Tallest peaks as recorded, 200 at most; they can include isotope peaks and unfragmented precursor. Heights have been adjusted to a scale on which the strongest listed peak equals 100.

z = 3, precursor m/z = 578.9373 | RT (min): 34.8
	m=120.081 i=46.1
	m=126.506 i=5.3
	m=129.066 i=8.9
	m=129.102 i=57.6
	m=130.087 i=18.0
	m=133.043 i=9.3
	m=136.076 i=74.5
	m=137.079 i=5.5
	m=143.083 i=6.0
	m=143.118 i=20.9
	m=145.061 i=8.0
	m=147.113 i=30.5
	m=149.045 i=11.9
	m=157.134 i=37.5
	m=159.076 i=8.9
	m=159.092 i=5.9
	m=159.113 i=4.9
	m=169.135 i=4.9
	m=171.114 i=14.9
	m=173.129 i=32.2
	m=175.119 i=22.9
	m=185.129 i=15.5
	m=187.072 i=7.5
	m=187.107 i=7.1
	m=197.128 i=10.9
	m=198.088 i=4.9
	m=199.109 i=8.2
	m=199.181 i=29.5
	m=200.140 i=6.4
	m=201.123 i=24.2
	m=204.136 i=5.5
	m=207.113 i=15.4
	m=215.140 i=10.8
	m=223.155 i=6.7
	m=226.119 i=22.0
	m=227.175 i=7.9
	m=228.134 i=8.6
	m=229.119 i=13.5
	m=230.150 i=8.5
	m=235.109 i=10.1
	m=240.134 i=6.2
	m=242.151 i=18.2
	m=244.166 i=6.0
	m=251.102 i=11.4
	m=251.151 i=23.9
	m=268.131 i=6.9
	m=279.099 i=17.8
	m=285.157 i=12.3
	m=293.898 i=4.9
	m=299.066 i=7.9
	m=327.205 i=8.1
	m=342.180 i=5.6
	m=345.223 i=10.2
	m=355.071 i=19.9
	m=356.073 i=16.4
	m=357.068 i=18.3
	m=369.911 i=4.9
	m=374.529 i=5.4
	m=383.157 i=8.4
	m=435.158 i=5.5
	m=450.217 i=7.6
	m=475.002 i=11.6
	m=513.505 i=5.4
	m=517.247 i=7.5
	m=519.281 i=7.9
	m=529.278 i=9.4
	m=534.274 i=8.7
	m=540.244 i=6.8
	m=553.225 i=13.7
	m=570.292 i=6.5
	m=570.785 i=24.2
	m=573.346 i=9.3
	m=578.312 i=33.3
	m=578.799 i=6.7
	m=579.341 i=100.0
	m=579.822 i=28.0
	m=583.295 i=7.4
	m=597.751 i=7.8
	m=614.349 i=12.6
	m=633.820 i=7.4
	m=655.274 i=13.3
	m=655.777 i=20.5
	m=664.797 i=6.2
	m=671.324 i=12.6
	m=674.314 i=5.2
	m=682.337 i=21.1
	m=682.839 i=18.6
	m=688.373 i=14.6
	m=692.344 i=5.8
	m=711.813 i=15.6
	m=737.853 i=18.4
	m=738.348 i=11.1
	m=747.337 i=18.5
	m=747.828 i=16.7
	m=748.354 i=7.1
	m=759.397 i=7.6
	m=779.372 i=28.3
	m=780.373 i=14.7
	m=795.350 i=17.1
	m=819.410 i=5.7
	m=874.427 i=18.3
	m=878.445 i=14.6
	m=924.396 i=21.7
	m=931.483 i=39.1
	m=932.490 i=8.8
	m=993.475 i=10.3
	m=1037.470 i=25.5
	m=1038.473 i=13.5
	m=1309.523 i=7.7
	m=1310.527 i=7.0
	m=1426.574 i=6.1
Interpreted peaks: 147.113 y1 +K | 534.274 y4 +QC[Carbamidomethyl]V | 671.324 y5 +H | 540.244 y8(2+) +C[Carbamidomethyl]TF | 597.751 y9(2+) +D | 1309.523 y10 +D | 655.274 y10(2+) | 711.813 y11(2+) +I | 747.337 y12(2+) +A | 129.066 b2 +AG | 242.151 b3 +I | 129.102 y1-H2O | 130.087 y1-NH3 | 517.247 y4-NH3 | 795.350 y13-NH3(2+) | 120.081 imm F | 133.043 imm C(cam) | 655.777 y10(2+) M+1 | 1310.527 y10 M+1
Proposed sequence: AGIAIDDC[Carbamidomethyl]TFHQC[Carbamidomethyl]VK 99%
Modified residues: carbamidomethylation on C8 and carbamidomethylation on C13 | Elemental formula: C73H115N21O24S2 | Error: +2.0 ppm | Share of listed intensity explained: 20% | Residues the ladder does not order: A1-G2, C8-F10, Q12-V14

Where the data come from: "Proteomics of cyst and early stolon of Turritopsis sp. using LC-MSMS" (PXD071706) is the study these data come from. The sample: organism: Turritopsis sp; material: early stolon; treatment: mechanical injury. Peptides were produced with trypsin as the protease. Fragmentation by HCD; spectra measured on LTQ Orbitrap.